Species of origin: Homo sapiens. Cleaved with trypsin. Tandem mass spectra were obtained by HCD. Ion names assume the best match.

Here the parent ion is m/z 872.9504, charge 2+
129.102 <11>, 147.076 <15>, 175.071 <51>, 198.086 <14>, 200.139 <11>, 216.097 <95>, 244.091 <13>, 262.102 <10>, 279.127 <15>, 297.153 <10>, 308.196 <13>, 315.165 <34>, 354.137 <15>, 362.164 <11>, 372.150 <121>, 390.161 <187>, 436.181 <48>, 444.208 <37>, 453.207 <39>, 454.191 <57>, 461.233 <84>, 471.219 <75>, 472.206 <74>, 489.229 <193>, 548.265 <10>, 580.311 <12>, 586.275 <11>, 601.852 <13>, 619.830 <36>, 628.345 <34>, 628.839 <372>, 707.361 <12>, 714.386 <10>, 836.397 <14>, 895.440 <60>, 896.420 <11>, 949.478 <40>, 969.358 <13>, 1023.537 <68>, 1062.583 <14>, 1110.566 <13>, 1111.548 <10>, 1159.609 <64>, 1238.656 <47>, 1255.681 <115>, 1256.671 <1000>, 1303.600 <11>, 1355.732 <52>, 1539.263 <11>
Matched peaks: 707.36 y6, 836.40 y7 +Q[+0.9840], 949.48 y8 +L, 1159.61 y10 +PI, 580.31 y10(2+), 1256.67 y11 +P, 628.84 y11(2+), 1355.73 y12 +V, 175.07 b2 +SS, 262.10 b3 +S, 390.16 b4 +Q, 489.23 b5 +V, 586.28 b6 +P, 129.10 y1-18, 1238.66 y11-18, 619.83 y11-18(2+), 244.09 b3-18, 372.15 b4-18, 471.22 b5-18, 472.21 b5-17, 147.08 a2, 362.16 a4, 461.23 a5, 198.09 internal SQ-18, 216.10 internal SQ, 297.15 internal SQV-18, 308.20 internal PPI, 315.17 internal SQV
Peptide: SSSQVPPILQ[+0.9840]ETDKSK - 99%
Modified residues: deamidation on Q10
Molecular formula: C74H125N19O29
Monoisotopic mass: 1743.8891 Da
Matched intensity: 81%
Source protein: Protein LYRIC (MTDH, Q86UE4)
Taxon: Homo sapiens